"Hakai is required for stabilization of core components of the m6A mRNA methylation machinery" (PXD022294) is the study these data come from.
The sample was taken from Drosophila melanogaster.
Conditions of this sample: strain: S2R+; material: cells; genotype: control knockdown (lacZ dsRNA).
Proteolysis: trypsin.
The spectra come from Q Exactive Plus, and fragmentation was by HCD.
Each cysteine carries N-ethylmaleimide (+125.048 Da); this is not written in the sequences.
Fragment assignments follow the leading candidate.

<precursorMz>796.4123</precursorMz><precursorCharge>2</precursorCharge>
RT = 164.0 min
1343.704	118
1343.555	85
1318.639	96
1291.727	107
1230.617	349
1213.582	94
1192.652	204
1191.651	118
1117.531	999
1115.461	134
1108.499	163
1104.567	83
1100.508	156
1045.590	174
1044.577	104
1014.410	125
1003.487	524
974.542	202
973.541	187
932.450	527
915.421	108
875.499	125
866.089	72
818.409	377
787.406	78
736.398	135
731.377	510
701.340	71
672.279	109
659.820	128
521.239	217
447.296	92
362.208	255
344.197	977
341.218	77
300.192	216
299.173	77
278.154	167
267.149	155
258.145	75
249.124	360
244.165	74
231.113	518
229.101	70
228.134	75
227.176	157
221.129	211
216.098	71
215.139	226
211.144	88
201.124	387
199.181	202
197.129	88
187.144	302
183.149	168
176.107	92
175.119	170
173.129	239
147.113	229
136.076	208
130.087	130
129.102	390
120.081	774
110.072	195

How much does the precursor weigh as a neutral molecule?
1590.810 Da, the result of (m/z minus 1.00728) times 2.

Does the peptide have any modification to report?
No.

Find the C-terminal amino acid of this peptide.
K, lysine.

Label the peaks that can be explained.
Imm-F 120.081 | y1-H2O 129.102 | y1-NH3 130.087 | y1 147.113 | internal PI-CO 183.149 | internal TL-CO 187.144 | internal TL-H2O 197.129 | internal LL-CO 199.181 | internal PI 211.144 | internal TL 215.139 | a2 221.129 | internal LL 227.176 | internal LN 228.134 | b2-H2O 231.113 | b2 249.124 | y2 278.154 | internal LNA 299.173 | internal LLN 341.218 | b3-H2O 344.197 | b3 362.208 | y4 521.239 | y6 731.377 | prec-H2O 2+ 787.406 | y7 818.409 | y8-NH3 915.421 | y8 932.450 | y9 1003.487 | y10-NH3 1100.508 | y10 1117.531 | y11-NH3 1213.582 | y11 1230.617 | y12 1343.704

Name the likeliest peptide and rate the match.
FTLLNANSPINEMK (prob. 99%)

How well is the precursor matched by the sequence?
The calculated m/z comes out at 796.4111, for an error of +1.5 ppm.

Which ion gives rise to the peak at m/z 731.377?
The peak at m/z 731.377 belongs to y6, i.e. the last 6 residues (PINEMK), charge 1+.

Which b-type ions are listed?
b2 and b3.